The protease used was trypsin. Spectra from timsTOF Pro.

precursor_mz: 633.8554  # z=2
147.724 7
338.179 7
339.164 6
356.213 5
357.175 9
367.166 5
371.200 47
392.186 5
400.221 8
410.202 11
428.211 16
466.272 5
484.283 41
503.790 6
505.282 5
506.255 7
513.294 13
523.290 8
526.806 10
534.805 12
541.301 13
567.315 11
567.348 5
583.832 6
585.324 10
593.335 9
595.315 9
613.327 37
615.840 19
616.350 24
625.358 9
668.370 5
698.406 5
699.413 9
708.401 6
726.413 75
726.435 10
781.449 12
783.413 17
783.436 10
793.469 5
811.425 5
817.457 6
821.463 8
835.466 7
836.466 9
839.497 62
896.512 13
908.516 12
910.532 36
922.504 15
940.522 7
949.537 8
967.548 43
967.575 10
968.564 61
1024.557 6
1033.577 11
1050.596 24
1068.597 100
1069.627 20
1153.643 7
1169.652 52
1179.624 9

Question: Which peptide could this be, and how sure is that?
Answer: PTTGAIIEIHSK
Est. probability: 99%

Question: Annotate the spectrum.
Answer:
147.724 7 unassigned
338.179 7 int(IHS)
339.164 6 b4-18
356.213 5 unassigned
357.175 9 b4
367.166 5 unassigned
371.200 47 y3
392.186 5 unassigned
400.221 8 a5
410.202 11 b5-18
428.211 16 b5
466.272 5 y4-18
484.283 41 y4
503.790 6 unassigned
505.282 5 unassigned
506.255 7 unassigned
513.294 13 unassigned
523.290 8 b6-18
526.806 10 unassigned
534.805 12 y10^2
541.301 13 b6
567.315 11 unassigned
567.348 5 unassigned
583.832 6 unassigned
585.324 10 y11^2
593.335 9 unassigned
595.315 9 y5-18
613.327 37 y5
615.840 19 unassigned
616.350 24 unassigned
625.358 9 unassigned
668.370 5 unassigned
698.406 5 unassigned
699.413 9 unassigned
708.401 6 y6-18
726.413 75 y6
726.435 10 unassigned
781.449 12 unassigned
783.413 17 unassigned
783.436 10 b8
793.469 5 unassigned
811.425 5 unassigned
817.457 6 unassigned
821.463 8 unassigned
835.466 7 unassigned
836.466 9 unassigned
839.497 62 y7
896.512 13 b9
908.516 12 unassigned
910.532 36 y8
922.504 15 unassigned
940.522 7 unassigned
949.537 8 y9-18
967.548 43 y9
967.575 10 unassigned
968.564 61 unassigned
1024.557 6 unassigned
1033.577 11 b10
1050.596 24 y10-18
1068.597 100 y10
1069.627 20 unassigned
1153.643 7 unassigned
1169.652 52 y11
1179.624 9 unassigned

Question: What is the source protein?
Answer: Seipin (Bscl2, Q9Z2E9), residues 194 to 205.

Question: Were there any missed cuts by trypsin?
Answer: Zero.